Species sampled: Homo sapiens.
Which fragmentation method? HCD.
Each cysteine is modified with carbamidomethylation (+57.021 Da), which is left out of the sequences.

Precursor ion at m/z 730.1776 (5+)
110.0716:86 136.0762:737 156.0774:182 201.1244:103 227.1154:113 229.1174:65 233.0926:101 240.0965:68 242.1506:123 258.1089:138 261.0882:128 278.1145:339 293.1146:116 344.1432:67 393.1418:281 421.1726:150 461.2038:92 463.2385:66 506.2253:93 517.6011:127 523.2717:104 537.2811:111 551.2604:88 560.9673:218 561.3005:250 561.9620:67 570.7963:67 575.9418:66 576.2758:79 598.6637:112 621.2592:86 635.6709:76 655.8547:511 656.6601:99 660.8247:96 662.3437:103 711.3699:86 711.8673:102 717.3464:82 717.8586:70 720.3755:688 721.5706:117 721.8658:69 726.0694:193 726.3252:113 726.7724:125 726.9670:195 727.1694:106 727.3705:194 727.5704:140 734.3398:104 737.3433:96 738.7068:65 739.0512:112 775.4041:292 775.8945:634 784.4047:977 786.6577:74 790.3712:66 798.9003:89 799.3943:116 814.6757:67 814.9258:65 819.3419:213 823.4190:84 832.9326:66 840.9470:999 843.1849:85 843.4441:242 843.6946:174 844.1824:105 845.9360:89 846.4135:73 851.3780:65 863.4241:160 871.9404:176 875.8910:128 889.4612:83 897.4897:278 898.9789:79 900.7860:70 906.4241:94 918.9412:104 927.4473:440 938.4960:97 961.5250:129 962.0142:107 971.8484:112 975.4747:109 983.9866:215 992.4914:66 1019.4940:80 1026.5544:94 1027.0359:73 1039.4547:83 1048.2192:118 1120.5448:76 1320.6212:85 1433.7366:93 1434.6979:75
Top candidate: YNDIDLTIDKEIYEQLLQEGIDHLLAQHVAH 99%
Elemental formula: C163H252N42O53
Precursor mass error: +5.5 ppm
Matched intensity: 68%
Species: Homo sapiens
Order not shown by the fragments: Y1-N2, T7-E11, G20-I21, D22-L25, A26-Q27, H28-V29
Fragment annotation:
immonium H	110.0716
immonium Y	136.0762
y1	156.0774
int DI-CO	201.1244
y2	227.1154
int DI	229.1174
int EQ-H2O	240.0965
int QL	242.1506
int EQ	258.1089
b2-NH3	261.0882
b2	278.1145
int YE	293.1146
b3	393.1418
int YEQ	421.1726
y4	463.2385
b4	506.2253
y14³⁺	523.2717
y15³⁺	560.9673
y15³⁺ isotope	561.3005
y10²⁺	570.7963
y16³⁺	598.6637
b5	621.2592
y12²⁺	655.8547
b11²⁺	660.8247
y6	662.3437
y13-H2O²⁺	711.3699
y13-NH3²⁺	711.8673
y13²⁺	720.3755
precursor-NH3⁵⁺	726.7724
precursor-NH3⁵⁺ isotope	726.9670
precursor-NH3⁵⁺ 2nd isotope	727.1694
precursor-NH3⁵⁺ 3rd isotope	727.3705
b6	734.3398
y19³⁺	738.7068
y14-H2O²⁺	775.4041
y14-NH3²⁺	775.8945
y14²⁺	784.4047
b13-NH3²⁺	790.3712
b13²⁺	798.9003
y15²⁺	840.9470
b14²⁺	863.4241
y16²⁺	897.4897
b15-NH3²⁺	918.9412
b15²⁺	927.4473
y17²⁺	961.5250
y25³⁺	971.8484
b16-NH3²⁺	975.4747
b16²⁺	983.9866
b11	1320.6212
b12	1433.7366